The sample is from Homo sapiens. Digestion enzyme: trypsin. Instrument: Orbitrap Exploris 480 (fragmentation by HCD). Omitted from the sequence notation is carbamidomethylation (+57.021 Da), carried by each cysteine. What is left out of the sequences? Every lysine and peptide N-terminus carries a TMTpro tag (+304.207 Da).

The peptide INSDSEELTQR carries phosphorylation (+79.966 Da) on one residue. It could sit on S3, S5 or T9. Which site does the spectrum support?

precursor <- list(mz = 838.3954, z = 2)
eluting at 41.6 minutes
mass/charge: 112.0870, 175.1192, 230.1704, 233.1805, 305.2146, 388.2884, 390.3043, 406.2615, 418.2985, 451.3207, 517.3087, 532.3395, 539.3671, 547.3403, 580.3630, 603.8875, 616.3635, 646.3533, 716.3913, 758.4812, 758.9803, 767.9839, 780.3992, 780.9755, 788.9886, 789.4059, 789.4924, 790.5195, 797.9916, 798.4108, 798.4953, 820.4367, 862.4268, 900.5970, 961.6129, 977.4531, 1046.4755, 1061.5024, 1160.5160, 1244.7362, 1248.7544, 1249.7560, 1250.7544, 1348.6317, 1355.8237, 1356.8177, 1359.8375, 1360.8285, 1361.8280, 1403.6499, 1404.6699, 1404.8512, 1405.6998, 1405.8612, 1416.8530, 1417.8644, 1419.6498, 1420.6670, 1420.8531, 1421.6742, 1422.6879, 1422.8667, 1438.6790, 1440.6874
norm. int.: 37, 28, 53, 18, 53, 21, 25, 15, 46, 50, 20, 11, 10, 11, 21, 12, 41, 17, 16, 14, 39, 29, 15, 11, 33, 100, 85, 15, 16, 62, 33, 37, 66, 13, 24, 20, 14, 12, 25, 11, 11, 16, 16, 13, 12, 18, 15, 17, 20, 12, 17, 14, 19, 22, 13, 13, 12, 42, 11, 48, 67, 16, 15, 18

On the basis of y7 at 862.4268 and y8 at 977.4531, the site that fits is S3, not S5. The signal assigned to y4 at 517.3087, y7 at 862.4268 and y8 at 977.4531 is compatible with S3 and not with T9. The residue carrying it is S3: INS[+79.9663]DSEELTQR.

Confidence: 99%
Explained peaks:
- 175.1192: y1 +R
- 517.3087: y4 +LTQ
- 646.3533: y5 +E
- 862.4268: y7 +SE
- 977.4531: y8 +D
- 418.2985: b1 +I
- 532.3395: b2 +N
- 1046.4755: y9-98
- 1160.5160: y10-98
- 716.3913: b4-98
- 1061.5024: b7-98
- 390.3043: a1
- 789.4059: precursor-98^2
- 112.0870: immonium R-17
- 305.2146: tag ion